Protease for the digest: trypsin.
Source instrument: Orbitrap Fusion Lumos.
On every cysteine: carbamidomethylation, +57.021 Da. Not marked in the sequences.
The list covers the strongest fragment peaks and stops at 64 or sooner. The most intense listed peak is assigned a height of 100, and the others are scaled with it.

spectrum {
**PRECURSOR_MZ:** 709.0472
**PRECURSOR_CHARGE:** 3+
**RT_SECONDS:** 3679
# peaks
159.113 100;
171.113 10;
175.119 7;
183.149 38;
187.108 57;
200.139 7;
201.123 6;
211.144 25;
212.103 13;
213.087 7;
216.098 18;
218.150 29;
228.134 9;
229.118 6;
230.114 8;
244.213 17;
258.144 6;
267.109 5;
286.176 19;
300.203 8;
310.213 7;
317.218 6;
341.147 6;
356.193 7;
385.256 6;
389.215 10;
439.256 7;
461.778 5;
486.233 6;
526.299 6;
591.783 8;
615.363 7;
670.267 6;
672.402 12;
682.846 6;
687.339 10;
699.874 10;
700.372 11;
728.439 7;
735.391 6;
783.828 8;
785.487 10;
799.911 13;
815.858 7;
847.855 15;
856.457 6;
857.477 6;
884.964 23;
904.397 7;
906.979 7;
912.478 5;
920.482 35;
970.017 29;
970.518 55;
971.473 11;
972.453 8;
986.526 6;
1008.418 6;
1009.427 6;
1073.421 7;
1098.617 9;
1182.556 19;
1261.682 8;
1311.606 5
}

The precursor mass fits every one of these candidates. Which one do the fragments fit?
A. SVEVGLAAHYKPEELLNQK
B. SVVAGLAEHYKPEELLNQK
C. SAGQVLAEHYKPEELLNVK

The peptide is SVVAGLAEHYKPEELLNQK (B).

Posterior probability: 99%
Ion assignments: a2+ at 159.113, int. VA at 171.113, b2+ at 187.108, int. LN-CO at 200.139, int. LN at 228.134, y2-NH3+ at 258.144, int. EH at 267.109, b3+ at 286.176, int. LNQ at 356.193, y3+ at 389.215, b13-NH3++ at 682.846, y11++ at 699.874, y11++ isotope at 700.372, y13++ at 799.911, y14++ at 856.457, y15++ at 884.964, y16++ at 920.482, y17++ at 970.017, y8+ at 970.518, y9+ at 1098.617, y10+ at 1261.682